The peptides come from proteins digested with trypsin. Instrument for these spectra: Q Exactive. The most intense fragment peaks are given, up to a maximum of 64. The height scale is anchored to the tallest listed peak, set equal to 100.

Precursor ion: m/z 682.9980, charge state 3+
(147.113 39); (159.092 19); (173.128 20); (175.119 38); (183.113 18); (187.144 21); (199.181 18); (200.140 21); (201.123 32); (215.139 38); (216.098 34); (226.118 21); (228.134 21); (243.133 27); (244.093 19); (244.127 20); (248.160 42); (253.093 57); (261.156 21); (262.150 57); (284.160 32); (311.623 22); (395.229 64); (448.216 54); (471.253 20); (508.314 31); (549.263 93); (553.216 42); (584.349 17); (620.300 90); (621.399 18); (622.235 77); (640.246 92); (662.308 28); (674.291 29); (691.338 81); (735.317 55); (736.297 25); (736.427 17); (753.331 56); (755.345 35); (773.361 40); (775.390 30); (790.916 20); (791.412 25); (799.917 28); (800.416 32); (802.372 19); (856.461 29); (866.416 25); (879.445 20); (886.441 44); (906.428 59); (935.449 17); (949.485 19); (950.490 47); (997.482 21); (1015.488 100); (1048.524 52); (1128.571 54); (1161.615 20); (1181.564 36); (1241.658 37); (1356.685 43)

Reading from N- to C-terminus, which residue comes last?
K, lysine.

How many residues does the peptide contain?
Its length is 17 residues.

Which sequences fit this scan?
HDWNSLLSDNEDLLFTK, 99%

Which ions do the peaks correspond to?
147.113: y1 | 159.092: W immonium | 248.160: y2 | 253.093: b2 | 311.623: b5-H2O^2 | 395.229: y3 | 508.314: y4 | 553.216: b4 | 621.399: y5 | 622.235: b5-H2O | 640.246: b5 | 735.317: b6-H2O | 736.427: y6 | 753.331: b6 | 866.416: b7 | 1181.564: y10